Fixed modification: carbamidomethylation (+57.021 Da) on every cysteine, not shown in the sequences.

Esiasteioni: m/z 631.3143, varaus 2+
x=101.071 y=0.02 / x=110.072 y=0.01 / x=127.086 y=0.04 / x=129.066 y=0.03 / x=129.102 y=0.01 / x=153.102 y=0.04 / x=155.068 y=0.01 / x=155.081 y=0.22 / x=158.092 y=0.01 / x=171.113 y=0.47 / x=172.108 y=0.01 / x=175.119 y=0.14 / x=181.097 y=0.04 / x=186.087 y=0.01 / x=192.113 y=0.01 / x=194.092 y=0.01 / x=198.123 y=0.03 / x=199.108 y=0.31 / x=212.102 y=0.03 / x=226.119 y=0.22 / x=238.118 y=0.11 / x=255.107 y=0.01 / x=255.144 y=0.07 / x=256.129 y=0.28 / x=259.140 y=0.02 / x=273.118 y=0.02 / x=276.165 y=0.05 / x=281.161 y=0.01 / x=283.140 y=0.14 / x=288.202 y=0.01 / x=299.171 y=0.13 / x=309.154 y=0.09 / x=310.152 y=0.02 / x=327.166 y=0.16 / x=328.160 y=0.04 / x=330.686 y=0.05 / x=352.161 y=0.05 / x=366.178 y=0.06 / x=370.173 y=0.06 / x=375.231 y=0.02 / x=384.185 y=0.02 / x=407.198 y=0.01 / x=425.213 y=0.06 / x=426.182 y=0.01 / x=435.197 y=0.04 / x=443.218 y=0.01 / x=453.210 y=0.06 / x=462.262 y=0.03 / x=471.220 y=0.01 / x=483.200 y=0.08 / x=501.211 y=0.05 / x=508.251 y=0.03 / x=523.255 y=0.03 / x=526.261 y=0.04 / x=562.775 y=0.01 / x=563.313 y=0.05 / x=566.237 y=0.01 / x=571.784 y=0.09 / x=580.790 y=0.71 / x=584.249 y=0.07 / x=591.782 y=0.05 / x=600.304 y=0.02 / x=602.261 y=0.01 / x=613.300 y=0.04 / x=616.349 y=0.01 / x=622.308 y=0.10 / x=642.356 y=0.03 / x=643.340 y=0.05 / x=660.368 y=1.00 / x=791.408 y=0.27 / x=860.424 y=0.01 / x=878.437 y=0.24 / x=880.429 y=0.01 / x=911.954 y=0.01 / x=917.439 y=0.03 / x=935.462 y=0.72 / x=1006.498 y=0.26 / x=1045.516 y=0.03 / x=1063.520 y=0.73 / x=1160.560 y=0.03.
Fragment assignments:
175.119 y1 +R
276.165 y2 +T
375.231 y3 +V
462.262 y4 +S
563.313 y5 +T
660.368 y6 +P
330.686 y6(2+)
791.408 y7 +M
878.437 y8 +S
935.462 y9 +G
1006.498 y10 +A
1063.520 y11 +G
580.790 y12(2+) +P
199.108 b2 +TP
256.129 b3 +G
327.166 b4 +A
384.185 b5 +G
471.220 b6 +S
602.261 b7 +M
158.092 y1-NH3
259.140 y2-NH3
642.356 y6-H2O
643.340 y6-NH3
860.424 y8-H2O
1045.516 y11-H2O
523.255 y11-H2O(2+)
571.784 y12-H2O(2+)
181.097 b2-H2O
238.118 b3-H2O
309.154 b4-H2O
366.178 b5-H2O
453.210 b6-H2O
584.249 b7-H2O
171.113 a2
299.171 a4
622.308 precursor-H2O(2+)
101.071 int GA-CO
127.086 int PG-CO
129.066 int GA
155.081 int PG
186.087 int GAG
226.119 int PGA
273.118 int GAGS
283.140 int PGAG
370.173 int PGAGS
501.211 int PGAGSM
Sequence: TPGAGSMPTSVTR
Est. probability: 99%
PTMs: none; Molecular formula: C51H88N16O19S; Calculated mass: 1260.6132 Da; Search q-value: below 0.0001; Protein: Short-chain dehydrogenase/reductase SDR (FRAAL1958, Q0RPC5); Position in protein: 145-157; Species: Frankia alni; Neutral mass: 1260.614 Da; Residues whose order the peaks leave open: none

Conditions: Origin (species): Frankia alni ACN14a. Experimental condition: strain: ACN14a. Digestion was done with trypsin. The instrument used was Q Exactive.